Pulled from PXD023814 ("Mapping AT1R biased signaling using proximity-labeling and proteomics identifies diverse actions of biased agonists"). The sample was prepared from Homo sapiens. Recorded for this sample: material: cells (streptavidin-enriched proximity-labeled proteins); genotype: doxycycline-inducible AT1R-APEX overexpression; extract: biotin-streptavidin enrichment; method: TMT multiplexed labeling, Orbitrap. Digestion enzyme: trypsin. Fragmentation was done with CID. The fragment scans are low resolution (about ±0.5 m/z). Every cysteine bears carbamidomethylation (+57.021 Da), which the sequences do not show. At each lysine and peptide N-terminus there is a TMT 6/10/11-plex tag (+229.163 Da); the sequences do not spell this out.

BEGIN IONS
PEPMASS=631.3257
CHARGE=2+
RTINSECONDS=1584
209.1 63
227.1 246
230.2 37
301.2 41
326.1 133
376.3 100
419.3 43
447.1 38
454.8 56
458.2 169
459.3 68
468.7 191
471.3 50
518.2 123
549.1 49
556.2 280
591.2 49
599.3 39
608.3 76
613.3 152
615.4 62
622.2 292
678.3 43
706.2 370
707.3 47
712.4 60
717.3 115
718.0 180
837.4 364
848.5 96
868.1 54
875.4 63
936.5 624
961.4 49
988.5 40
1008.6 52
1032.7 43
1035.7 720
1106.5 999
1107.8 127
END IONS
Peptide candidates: {"DVFDMVVAH": "secure"}
Modifications: only the fixed ones | Monoisotopic mass: 1260.6375 Da | Bonds covered: 6 of 8 | From protein: Tyrosine-protein phosphatase non-receptor type 13 (PTPN13, Q12923) | Organism: Homo sapiens | Observed mass: 1260.637 Da | Specificity: one end was not made by the enzyme | Residues whose order the peaks leave open: D1-F3
Assigned peaks: {"209.1": "y2-H2O", "227.1": "y2", "326.1": "y3", "556.2": "y5", "591.2": "b3", "622.2": "prec-H2O^2", "678.3": "a4", "706.2": "b4", "707.3": "b4 iso1", "837.4": "b5", "936.5": "b6", "1035.7": "b7", "1106.5": "b8"}